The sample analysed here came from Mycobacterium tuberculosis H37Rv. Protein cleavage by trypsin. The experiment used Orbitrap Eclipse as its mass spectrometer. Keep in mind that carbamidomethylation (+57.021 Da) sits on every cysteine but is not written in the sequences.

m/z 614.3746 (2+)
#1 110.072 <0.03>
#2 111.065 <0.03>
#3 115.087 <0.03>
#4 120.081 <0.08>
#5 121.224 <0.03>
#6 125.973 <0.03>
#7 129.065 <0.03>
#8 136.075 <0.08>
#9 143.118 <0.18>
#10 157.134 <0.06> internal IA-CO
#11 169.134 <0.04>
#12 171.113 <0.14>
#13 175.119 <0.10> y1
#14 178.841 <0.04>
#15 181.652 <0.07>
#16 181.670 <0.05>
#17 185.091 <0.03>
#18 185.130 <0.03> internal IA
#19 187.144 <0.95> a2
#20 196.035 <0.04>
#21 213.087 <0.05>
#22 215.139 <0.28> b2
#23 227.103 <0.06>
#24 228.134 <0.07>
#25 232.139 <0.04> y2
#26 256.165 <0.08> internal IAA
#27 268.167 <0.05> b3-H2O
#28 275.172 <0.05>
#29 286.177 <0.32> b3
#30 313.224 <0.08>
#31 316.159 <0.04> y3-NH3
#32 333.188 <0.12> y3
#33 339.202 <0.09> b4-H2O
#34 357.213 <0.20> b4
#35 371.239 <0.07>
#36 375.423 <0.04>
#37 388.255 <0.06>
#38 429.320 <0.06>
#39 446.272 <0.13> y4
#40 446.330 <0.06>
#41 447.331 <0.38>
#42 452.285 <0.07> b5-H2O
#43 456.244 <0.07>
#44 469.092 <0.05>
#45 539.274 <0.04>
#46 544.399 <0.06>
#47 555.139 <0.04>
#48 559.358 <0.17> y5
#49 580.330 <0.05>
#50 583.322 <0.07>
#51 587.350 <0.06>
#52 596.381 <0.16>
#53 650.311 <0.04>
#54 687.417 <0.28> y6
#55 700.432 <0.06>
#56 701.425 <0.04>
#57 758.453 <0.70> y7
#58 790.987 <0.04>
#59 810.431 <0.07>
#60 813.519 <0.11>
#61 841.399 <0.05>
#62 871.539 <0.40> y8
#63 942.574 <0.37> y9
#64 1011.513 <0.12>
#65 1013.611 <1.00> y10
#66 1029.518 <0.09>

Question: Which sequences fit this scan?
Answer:
1) TIAALAQLLTGR, confident

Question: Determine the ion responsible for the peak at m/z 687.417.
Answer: You are looking at y6 at m/z 687.417, which corresponds to the last 6 residues (QLLTGR), charge 1+.

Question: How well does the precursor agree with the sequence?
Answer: The deviation from the calculated m/z of 614.3746 is 0.0 ppm.